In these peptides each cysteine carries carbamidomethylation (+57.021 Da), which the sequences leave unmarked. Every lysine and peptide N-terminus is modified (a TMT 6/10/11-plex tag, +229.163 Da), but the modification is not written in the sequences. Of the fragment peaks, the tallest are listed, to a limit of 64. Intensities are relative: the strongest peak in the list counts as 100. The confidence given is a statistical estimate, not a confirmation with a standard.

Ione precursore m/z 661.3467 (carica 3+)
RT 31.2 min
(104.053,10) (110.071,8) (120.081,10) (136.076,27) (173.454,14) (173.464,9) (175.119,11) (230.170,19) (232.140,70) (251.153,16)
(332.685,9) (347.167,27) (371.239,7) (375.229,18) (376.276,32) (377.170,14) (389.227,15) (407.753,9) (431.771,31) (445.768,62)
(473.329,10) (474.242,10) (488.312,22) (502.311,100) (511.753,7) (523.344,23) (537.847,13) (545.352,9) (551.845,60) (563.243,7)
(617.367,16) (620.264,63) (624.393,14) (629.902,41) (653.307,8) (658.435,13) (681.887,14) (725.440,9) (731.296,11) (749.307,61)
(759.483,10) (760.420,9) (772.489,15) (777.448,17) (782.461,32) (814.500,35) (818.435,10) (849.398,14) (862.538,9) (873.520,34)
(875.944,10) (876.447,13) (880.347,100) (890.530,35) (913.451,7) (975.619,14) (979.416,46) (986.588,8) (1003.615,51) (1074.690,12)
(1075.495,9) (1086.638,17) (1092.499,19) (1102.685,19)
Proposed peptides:
* RDYLLLVMEGTDDGR [99%]
Explained intensity: 66%; Cleavages seen: 12 of 14; Protein match: Adipocyte plasma membrane-associated protein (APMAP, Q9HDC9); Protein positions: 224-238; Precursor neutral mass: 1981.018 Da; Order not fixed by the main ion series: R1-D2, T11-D12
Labelled peaks:
  104.053 M immonium
  136.076 Y immonium
  175.119 y1
  230.170 tag ion
  232.140 y2
  251.153 b2^2
  332.685 b3^2
  347.167 y3
  389.227 b4^2
  445.768 b5^2
  502.311 b6^2
  551.845 b7^2
  563.243 y5
  617.367 b8^2
  620.264 y6
  681.887 b9^2
  731.296 y7-H2O
  749.307 y7
  760.420 b4-NH3
  777.448 b4
  818.435 b12^2
  862.538 a5
  875.944 b13^2
  876.447 b13^2+i
  880.347 y8
  890.530 b5
  975.619 a6
  979.416 y9
  986.588 b6-NH3
  1003.615 b6
  1074.690 a7
  1092.499 y10
  1102.685 b7

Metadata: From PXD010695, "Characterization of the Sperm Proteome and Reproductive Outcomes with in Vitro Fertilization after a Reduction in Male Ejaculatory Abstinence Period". Source species: Homo sapiens. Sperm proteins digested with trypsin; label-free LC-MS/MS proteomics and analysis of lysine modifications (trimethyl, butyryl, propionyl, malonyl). Protease: trypsin. Data were collected with HCD fragmentation on Orbitrap Fusion.